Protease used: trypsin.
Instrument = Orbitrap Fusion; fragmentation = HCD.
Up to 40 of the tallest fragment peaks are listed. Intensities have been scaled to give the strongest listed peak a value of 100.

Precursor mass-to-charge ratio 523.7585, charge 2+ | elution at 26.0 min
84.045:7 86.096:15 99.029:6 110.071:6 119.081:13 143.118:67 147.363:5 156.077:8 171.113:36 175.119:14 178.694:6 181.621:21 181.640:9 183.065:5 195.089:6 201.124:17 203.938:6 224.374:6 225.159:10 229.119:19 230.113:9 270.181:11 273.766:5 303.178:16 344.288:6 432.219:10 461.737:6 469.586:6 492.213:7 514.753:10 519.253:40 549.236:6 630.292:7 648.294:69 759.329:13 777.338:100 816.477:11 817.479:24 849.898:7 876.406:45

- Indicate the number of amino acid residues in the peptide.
  It contains 10 residues.

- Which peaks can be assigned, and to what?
  175.119 (y1 +R) | 303.178 (y3 +GA) | 432.219 (y4 +E) | 519.253 (y5 +S) | 648.294 (y6 +E) | 777.338 (y7 +E) | 876.406 (y8 +V) | 171.113 (b2 +GL) | 270.181 (b3 +V) | 759.329 (y7-H2O) | 143.118 (a2) | 514.753 (p-H2O(2+)) | 201.124 (int VE-CO) | 229.119 (int VE) | 84.045 (imm(E-H2O)) | 86.096 (imm(L/I))

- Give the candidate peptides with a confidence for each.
    GLVEESEGAR 0.99